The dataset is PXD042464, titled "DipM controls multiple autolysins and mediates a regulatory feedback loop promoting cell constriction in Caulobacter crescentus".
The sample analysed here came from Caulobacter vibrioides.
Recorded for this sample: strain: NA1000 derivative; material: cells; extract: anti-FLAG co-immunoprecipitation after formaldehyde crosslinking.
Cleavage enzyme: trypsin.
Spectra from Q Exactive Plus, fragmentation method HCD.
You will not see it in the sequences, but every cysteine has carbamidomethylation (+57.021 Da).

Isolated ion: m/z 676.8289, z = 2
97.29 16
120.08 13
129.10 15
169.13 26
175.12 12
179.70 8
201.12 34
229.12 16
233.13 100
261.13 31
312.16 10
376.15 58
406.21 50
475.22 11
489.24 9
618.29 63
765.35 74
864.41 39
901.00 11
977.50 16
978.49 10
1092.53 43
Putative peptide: M[Oxidation]IDLVFPDGSSR, 0.99
Theoretical neutral mass: 1351.6442 Da; Intensity explained: 85%; Source protein: Threonine--tRNA ligase (thrS, B8GZS7); Residues: 1-12
Fragment assignments: 233.13 a2, 765.35 y7, 618.29 y6, 376.15 b3, 406.21 y4, 1092.53 y10, 864.41 y8, 201.12 int ID-CO, 261.13 b2, 229.12 int ID, 977.50 y9, 120.08 immonium F, 175.12 y1, 312.16 b3-CH4SO, 489.24 b4